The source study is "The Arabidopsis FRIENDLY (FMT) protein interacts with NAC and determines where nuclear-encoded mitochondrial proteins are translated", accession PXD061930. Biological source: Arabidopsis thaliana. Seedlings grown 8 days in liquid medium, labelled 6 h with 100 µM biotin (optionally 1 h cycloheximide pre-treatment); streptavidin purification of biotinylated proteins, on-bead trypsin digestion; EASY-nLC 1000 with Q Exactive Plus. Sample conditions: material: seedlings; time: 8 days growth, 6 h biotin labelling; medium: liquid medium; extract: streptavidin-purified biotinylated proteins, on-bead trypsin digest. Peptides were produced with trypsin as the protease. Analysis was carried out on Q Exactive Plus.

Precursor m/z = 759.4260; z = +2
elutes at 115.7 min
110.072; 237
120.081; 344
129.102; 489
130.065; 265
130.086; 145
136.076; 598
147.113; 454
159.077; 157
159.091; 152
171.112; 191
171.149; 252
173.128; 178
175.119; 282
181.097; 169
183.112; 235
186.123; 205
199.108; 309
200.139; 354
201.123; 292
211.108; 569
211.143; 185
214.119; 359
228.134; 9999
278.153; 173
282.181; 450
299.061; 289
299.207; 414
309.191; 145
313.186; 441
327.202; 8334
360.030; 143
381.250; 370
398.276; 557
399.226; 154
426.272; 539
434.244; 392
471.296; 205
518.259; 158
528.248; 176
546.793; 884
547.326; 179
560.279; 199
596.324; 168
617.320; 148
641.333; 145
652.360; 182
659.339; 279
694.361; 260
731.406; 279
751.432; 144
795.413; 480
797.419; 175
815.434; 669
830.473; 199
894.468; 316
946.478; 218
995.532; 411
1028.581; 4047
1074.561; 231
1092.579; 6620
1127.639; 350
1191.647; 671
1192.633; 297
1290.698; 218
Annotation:
147.11 y1
278.15 y2
434.24 y4
547.33 y5
694.36 y6
795.41 y7
995.53 y9
1092.58 y10
546.79 y10++
1191.65 y11
596.32 y11++
228.13 b2
327.20 b3
426.27 b4
129.10 y1-H2O
130.09 y1-NH3
1028.58 y10-CH4SO
1074.56 y10-H2O
211.11 b2-NH3
309.19 b3-H2O
200.14 a2
299.21 a3
398.28 a4
171.11 internal LG
173.13 internal TV-CO
181.10 internal PT-H2O
183.11 internal TV-H2O
186.12 internal NV-CO
199.11 internal PT
201.12 internal TV
214.12 internal NV
313.19 internal NVV
399.23 internal PTVT
659.34 internal PTVTM(+15.99)L
Proposed peptide: LNVVPTVTM(+15.99)LGVMK 0.99
Modifications: oxidation on M9; Theoretical neutral mass: 1516.8357 Da; Precursor mass error: +1.1 ppm; Share of listed intensity explained: 83%; Protein's organism: Arabidopsis thaliana; Measured neutral mass: 1516.837 Da; Order not shown by the fragments: L1-N2, T6-V7, G11-V12